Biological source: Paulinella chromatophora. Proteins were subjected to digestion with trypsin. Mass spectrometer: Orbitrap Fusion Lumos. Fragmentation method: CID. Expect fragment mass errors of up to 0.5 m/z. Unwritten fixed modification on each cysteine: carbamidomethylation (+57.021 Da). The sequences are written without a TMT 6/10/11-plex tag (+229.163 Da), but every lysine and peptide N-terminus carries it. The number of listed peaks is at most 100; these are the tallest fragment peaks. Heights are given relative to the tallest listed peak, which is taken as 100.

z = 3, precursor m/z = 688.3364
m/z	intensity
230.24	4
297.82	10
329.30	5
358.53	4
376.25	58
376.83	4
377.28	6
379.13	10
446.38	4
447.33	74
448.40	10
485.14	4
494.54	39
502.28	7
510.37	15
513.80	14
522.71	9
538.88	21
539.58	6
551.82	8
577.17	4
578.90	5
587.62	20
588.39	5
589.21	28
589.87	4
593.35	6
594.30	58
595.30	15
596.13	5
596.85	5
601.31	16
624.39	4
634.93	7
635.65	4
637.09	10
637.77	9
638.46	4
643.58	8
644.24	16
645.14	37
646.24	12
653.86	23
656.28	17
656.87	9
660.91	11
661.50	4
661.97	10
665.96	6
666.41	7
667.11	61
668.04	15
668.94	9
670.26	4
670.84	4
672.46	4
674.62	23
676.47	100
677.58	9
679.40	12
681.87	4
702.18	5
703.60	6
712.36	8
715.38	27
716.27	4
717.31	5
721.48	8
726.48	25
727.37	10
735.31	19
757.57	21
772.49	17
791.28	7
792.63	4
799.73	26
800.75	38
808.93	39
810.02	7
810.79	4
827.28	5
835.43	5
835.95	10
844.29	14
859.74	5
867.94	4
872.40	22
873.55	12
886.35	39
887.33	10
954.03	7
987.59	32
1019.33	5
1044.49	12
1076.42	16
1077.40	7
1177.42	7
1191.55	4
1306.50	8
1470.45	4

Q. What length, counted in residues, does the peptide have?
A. It has 16 residues.

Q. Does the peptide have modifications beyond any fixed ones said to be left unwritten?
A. Yes. Present: oxidation on M11 and oxidation on M14.

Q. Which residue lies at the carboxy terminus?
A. Residue: lysine (K).

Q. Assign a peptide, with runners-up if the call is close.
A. VSGGNAGNTGM(+15.99)DYM(+15.99)AK
Probability correct: 99%

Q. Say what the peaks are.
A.
- y3(2+), 297.82
- b1, 329.30
- y1, 376.25
- y4(2+), 379.13
- y2, 447.33
- y2 iso1, 448.40
- b9(2+), 494.54
- y6(2+), 510.37
- b10-H2O(2+), 513.80
- b10(2+), 522.71
- y7(2+), 538.88
- y8(2+), 589.21
- y3, 594.30
- y3 iso1, 595.30
- b5, 644.24
- b12-H2O(2+), 645.14
- b12(2+), 653.86
- y10(2+), 674.62
- b6, 715.38
- b6 iso1, 716.27
- b13-H2O(2+), 726.48
- b13(2+), 735.31
- y4, 757.57
- b7, 772.49
- b14-H2O(2+), 799.73
- b14(2+), 808.93
- b15(2+), 844.29
- y15(2+), 867.94
- y5, 872.40
- y5 iso1, 873.55
- b8, 886.35
- b8 iso1, 887.33
- b9, 987.59
- y6, 1019.33
- b10, 1044.49
- y7, 1076.42
- y7 iso1, 1077.40
- y8, 1177.42
- b11, 1191.55
- b12, 1306.50

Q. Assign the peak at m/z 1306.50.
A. The peak at m/z 1306.50 is b12: the first 12 residues (VSGGNAGNTGMD), charge 1+.

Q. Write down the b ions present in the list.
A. b1, b5, b6, b7, b8, b9, b10, b11, b12, b13, b14 and b15.

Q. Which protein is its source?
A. Phycobilisome rod-core linker polypeptide cpcG (L-RC 28.5) (cpcG, B1X560), residues 230 to 245.

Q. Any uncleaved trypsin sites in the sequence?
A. Count: 0.